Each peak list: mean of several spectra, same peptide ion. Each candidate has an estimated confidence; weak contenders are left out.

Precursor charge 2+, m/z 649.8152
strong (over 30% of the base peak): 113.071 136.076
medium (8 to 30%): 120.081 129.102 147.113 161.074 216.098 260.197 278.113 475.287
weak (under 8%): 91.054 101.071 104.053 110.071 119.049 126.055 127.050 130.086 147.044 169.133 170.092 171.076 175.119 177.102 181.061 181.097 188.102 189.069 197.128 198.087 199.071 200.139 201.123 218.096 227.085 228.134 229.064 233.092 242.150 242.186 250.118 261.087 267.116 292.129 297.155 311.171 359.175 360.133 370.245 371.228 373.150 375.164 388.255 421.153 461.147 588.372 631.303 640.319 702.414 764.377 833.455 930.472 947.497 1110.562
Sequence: GMYNMNLSQLK (very strong)
Formula: C55H91N15O17S2
Intensity explained: 65%
Backbone bonds with an ion: 9 of 10
Residues the ladder does not order: G1-M2
Fragment annotation: 101.07 (immonium Q) | 104.05 (immonium M) | 129.10 (y1-18) | 130.09 (y1-17) | 136.08 (immonium Y) | 147.11 (y1) | 161.07 (a2) | 188.10 (int(SQ-28)) | 189.07 (b2) | 198.09 (int(SQ-18)) | 200.14 (int(NL-28)) | 201.12 (int(LS)) | 216.10 (int(SQ)) | 228.13 (int(NL)) | 242.15 (int(QL)) | 242.19 (y2-18) | 250.12 (int(YN-28)) | 260.20 (y2) | 278.11 (int(YN)) | 359.18 (int(MNL)) | 360.13 (int(NMN)) | 370.25 (y3-18) | 371.23 (y3-17) | 388.26 (y3) | 475.29 (y4) | 588.37 (y5) | 702.41 (y6) | 833.46 (y7) | 930.47 (y8-17) | 947.50 (y8) | 1110.56 (y9)

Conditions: The sample was taken from Escherichia coli. Which fragmentation method? HCD.